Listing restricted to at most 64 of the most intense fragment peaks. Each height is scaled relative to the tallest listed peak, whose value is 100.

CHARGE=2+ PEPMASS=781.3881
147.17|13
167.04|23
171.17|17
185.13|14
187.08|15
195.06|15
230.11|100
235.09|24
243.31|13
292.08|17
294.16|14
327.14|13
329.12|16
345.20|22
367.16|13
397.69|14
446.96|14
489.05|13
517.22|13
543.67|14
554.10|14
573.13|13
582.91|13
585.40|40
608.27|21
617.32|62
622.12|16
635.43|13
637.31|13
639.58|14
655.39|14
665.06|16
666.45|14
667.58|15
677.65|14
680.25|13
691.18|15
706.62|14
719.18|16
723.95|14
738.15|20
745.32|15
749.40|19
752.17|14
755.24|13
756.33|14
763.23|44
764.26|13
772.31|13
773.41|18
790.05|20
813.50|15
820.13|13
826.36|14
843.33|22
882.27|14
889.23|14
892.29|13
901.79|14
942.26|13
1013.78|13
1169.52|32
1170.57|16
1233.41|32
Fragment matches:
m/z 147.17: y1
m/z 230.11: b2
m/z 327.14: y3-H2O
m/z 329.12: b3
m/z 345.20: y3
m/z 617.32: y10 2+
m/z 680.25: y6
m/z 772.31: precursor-H2O 2+
m/z 826.36: y7-NH3
m/z 843.33: y7
m/z 882.27: b7
m/z 1233.41: y10
Possible identities: {"TQVPH(+57.02)VYTM(+15.99)SPTK": 0.65}

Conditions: The biological source of the sample is Plasmodium berghei ANKA. Conditions of this sample: strain: ANKA; material: purified gametocytes; extract: co-immunoprecipitation, on-bead trypsin digest. Protein digestion was performed with trypsin. The instrument was Orbitrap Fusion Lumos. The fragment scans are low resolution (about ±0.5 m/z).